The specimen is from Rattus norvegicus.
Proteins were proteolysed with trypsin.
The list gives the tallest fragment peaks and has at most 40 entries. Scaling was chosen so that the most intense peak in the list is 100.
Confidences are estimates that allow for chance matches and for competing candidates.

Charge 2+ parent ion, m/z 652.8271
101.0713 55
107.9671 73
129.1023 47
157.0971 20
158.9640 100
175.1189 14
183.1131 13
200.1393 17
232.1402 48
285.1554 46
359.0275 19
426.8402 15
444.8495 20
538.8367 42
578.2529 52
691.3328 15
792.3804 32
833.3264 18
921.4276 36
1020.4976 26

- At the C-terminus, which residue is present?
  Arginine, symbol R.

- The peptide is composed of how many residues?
  It contains 13 residues.

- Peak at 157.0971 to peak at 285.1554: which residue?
  Spacing 128.0583 -> glutamine (Q), residue mass 128.0586.

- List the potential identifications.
  GVQVETISSGDGR, 99%

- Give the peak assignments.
  101.0713 immonium Q; 578.2529 y6+; 232.1402 y2+; 129.1023 a2+; 285.1554 b3+; 921.4276 y9+; 792.3804 y8+; 1020.4976 y10+; 157.0971 b2+; 691.3328 y7+; 175.1189 y1+

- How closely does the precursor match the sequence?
  The error is +2.2 ppm relative to the theoretical m/z of 652.8257.

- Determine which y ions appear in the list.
  y1, y2, y6, y7, y8, y9 and y10.

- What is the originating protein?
  Peptidyl-prolyl cis-trans isomerase FKBP1A (Fkbp1a, Q62658), residues 2 to 14.